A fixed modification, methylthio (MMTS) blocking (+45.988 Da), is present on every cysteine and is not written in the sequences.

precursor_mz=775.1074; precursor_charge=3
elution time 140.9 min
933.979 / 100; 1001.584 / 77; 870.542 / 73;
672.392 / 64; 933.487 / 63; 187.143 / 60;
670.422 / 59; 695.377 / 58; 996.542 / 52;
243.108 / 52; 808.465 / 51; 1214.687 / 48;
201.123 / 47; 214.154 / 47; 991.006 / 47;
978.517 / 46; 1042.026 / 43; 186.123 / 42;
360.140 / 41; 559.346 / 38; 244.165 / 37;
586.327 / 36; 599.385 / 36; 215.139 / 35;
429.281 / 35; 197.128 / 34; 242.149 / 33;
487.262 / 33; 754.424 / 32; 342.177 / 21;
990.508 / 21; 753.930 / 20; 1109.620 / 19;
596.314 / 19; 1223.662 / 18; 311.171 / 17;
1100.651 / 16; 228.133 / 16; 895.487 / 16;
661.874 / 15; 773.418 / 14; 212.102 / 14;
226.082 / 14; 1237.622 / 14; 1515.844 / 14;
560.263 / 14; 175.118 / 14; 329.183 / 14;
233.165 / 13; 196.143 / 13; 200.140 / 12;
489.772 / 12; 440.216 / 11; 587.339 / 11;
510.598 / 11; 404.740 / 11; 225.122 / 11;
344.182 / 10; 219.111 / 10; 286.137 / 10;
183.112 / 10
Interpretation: LRDPNVISTINVMSLAAVGKPK (firm)
Formula: C102H179N29O30S
Theoretical neutral mass: 2322.3093 Da
Mass error: -3.9 ppm
Intensity explained: 42%
Bond coverage: 13 of 21
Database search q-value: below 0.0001
Organism: Saccharomyces cerevisiae
Neutral mass: 2322.300 Da
Residues the ladder does not order: L1-N5, S14-L15, A17-V18, G19-K20, P21-K22
Interpreted peaks: 228.133 -> internal-AVG | 242.149 -> internal-AAV | 244.165 -> y2 | 311.171 -> internal-PNV | 329.183 -> internal-TIN | 404.740 -> b7 2+ | 429.281 -> y4 | 489.772 -> b9-H2O 2+ | 596.314 -> b5 | 599.385 -> y6 | 661.874 -> b12 2+ | 670.422 -> y7 | 695.377 -> b6 | 808.465 -> b7 | 870.542 -> y9 | 895.487 -> b8 | 978.517 -> b9-H2O | 996.542 -> b9 | 1001.584 -> y10 | 1100.651 -> y11 | 1109.620 -> b10 | 1214.687 -> y12 | 1223.662 -> b11 | 1515.844 -> y15

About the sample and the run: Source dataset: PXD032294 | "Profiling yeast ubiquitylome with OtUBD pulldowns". Origin (species): Saccharomyces cerevisiae. Experimental condition: material: whole cell lysate, affinity pulldown eluate; medium: YPD; time: mid-exponential phase. The peptides result from digestion with trypsin. The experiment used Q Exactive as its mass spectrometer.